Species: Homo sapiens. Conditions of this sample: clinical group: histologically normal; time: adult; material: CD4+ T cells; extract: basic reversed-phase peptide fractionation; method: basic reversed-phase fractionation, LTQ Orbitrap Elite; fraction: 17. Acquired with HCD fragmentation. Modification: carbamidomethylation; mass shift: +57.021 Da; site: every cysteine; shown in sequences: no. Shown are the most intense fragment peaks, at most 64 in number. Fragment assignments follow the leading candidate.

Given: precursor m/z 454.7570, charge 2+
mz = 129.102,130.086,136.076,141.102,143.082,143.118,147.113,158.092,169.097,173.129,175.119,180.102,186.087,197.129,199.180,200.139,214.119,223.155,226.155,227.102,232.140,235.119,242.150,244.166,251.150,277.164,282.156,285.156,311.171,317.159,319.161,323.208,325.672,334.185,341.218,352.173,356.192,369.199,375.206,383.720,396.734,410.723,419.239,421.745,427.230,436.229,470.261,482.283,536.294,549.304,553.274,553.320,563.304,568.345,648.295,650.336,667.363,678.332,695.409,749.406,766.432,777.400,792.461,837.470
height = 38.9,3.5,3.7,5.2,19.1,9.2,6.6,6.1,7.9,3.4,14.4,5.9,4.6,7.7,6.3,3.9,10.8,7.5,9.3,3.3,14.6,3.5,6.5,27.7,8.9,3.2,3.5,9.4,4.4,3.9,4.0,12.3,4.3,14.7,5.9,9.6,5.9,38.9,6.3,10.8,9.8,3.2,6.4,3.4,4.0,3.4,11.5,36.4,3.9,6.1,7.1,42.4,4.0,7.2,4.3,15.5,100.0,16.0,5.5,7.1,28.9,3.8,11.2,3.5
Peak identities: b2 = 143.082, y1-NH3 = 158.092, y1 = 175.119, NA internal = 186.087, VN internal = 214.119, LH-CO internal = 223.155, y2 = 232.140, b3 = 242.150, LH internal = 251.150, y5(2+) = 277.164, AVN internal = 285.156, y6-NH3(2+) = 325.672, y6(2+) = 334.185, y3-NH3 = 352.173, b4 = 356.192, y3 = 369.199, y7-NH3(2+) = 375.206, y7(2+) = 383.720, y8-NH3(2+) = 410.723, y8(2+) = 419.239, b5 = 427.230, NALH internal = 436.229, y4 = 482.283, y5-NH3 = 536.294, y5 = 553.320, y6-NH3 = 650.336, y6 = 667.363, y7-NH3 = 749.406, y7 = 766.432, y8 = 837.470
Peptide call: AAVNALHGR
Confidence: confident, 99%
Alternatives: -
Modified residues: none
Chemical formula: C38H65N15O11
Calculated monoisotopic mass: 907.4988 Da
Residues whose order the peaks leave open: none